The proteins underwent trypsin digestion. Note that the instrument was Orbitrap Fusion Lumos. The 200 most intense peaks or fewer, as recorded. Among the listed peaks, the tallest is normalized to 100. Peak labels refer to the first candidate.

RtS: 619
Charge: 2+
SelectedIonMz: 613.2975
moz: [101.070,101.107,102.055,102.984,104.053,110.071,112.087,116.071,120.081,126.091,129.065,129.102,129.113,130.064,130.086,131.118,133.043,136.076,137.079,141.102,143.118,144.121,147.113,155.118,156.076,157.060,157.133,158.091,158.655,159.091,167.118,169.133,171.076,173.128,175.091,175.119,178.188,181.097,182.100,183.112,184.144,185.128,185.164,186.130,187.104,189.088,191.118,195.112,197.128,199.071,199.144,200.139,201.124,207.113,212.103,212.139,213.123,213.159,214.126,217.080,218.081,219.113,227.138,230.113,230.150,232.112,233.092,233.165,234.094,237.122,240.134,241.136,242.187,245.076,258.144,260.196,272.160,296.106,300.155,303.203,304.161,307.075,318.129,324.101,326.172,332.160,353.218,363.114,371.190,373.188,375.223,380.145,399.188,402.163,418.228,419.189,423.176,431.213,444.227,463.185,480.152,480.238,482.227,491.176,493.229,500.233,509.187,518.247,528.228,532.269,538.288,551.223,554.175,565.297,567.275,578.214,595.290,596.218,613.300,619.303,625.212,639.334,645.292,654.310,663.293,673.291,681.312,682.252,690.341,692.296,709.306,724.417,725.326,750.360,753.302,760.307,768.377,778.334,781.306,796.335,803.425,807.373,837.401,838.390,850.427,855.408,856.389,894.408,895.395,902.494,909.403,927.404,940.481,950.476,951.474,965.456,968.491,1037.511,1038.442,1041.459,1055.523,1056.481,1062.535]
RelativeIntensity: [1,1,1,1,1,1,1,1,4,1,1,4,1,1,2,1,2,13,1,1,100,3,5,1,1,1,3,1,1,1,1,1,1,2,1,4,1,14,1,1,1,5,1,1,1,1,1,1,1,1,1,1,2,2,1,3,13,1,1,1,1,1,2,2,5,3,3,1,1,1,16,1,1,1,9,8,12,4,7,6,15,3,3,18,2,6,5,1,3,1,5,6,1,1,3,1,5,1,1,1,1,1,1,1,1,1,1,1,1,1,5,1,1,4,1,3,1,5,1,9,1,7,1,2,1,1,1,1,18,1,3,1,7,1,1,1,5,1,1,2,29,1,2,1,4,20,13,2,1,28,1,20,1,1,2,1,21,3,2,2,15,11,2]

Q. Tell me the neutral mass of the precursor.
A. Neutral mass: 1224.580 Da; formula: (m/z − 1.00728) × 2.

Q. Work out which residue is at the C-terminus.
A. R = arginine.

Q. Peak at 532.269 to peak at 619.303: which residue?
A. Gap of 87.034 observed, consistent with residue mass 87.032 for serine (S).

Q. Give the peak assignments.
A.
175.119,y1
304.161,y2
419.189,y3
532.269,y4
619.303,y5
690.341,y6
803.425,y7
902.494,y8
324.101,b2
158.091,y1-17
402.163,y3-17
518.247,b4-18
296.106,a2
613.300,p(2+)
272.160,int. LAS
373.188,int. C(cam)VL
444.227,int. C(cam)VLA
102.055,imm E
112.087,imm R-17
129.113,imm R
133.043,imm C(cam)
136.076,imm Y
137.079,imm Y 13C

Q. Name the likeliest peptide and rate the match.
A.
1. YC(cam)VLASLDER	almost certain